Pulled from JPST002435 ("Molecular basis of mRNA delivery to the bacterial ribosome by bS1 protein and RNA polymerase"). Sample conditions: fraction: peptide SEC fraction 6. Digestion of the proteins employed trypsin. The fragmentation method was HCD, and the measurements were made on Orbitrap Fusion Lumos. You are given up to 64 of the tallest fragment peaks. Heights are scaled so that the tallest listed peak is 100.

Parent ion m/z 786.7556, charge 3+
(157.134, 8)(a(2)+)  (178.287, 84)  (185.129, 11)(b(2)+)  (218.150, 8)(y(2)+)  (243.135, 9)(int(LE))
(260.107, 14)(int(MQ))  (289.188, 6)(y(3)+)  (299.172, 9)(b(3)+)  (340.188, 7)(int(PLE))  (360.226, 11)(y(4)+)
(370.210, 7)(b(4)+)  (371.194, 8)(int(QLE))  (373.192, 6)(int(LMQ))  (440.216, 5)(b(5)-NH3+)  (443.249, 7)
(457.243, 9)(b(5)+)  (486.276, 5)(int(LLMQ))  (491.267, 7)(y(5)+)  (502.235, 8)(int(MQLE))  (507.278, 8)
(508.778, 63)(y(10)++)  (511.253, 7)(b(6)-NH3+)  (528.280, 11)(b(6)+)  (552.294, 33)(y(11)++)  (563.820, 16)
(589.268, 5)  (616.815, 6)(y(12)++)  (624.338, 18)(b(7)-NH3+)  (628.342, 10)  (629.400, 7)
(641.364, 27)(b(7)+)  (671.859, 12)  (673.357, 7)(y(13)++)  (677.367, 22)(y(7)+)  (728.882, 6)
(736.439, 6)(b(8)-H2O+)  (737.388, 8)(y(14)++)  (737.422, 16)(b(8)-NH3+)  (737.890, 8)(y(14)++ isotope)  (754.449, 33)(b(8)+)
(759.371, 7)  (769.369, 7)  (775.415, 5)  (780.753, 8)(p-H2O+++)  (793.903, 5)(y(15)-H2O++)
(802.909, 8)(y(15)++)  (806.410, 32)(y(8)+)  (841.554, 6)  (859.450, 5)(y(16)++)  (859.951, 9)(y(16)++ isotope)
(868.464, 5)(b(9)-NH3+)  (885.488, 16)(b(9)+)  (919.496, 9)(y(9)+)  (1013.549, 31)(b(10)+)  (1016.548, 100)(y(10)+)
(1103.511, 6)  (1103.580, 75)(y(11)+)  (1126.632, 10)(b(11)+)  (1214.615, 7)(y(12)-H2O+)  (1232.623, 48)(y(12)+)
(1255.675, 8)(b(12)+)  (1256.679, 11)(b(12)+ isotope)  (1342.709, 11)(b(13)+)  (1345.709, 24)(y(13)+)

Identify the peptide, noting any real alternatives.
{"IANASALLMQLESPLESVMAAAK": 0.99}